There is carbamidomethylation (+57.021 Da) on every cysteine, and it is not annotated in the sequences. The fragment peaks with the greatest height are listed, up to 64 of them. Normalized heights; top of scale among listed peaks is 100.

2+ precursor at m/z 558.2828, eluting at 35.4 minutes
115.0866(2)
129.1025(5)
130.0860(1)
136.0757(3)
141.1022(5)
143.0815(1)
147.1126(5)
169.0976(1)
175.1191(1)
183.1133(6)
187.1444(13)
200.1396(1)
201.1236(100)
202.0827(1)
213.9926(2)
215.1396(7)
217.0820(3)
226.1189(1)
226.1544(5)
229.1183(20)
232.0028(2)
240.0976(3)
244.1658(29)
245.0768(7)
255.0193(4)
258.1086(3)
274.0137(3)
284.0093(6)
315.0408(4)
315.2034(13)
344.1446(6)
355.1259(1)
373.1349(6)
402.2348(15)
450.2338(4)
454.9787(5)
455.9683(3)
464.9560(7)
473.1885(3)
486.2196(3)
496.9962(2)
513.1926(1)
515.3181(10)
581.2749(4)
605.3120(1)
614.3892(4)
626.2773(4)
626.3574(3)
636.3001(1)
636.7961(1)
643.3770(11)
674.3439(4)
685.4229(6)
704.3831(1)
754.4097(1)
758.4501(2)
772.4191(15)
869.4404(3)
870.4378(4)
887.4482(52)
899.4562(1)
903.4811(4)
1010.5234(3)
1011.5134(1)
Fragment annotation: {"201.1236": "a2", "887.4482": "y8", "244.1658": "y2", "229.1183": "b2", "402.2348": "y4", "772.4191": "y7", "315.2034": "y3", "643.3770": "y6", "515.3181": "y5", "245.0768": "DE internal", "373.1349": "DEQ internal", "344.1446": "b3", "129.1025": "y1-H2O", "226.1544": "y2-H2O", "147.1126": "y1", "141.1022": "AP-CO internal", "869.4404": "y8-H2O", "486.2196": "LDEQ internal", "258.1086": "EQ internal", "473.1885": "b4", "217.0820": "DE-CO internal", "240.0976": "EQ-H2O internal", "355.1259": "DEQ-H2O internal", "130.0860": "y1-NH3", "754.4097": "y7-H2O", "169.0976": "AP internal"}
Plausible peptides: {"N[Deamidated]LDEQLSAPK": 0.99}
Modified residues: deamidation on N1 | Chemical formula: C47H78N12O19 | Precursor mass error: +0.4 ppm | Intensity explained: 72% | Cleavages seen: 8 of 9 | From protein: CCR4-NOT transcription complex subunit 1 (CNOT1, A5YKK6) | Protein's organism: Homo sapiens | Measured neutral mass: 1114.551 Da | Residues whose order the peaks leave open: N1-L2

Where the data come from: Origin (species): Homo sapiens. Digestion of the proteins employed trypsin. Spectra were acquired by HCD fragmentation.